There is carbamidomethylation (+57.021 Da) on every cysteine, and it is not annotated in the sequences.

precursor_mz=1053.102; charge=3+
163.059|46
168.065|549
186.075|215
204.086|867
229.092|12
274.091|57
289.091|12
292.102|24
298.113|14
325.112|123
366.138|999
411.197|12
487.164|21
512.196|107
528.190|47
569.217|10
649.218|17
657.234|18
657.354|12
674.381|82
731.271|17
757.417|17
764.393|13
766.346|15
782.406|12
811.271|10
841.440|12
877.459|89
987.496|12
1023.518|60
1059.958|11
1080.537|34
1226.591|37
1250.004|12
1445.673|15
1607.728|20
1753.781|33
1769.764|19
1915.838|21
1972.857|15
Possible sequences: not identified
Neutral mass: 3156.284 Da

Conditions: The proteins underwent trypsin digestion. Fragmentation used: HCD.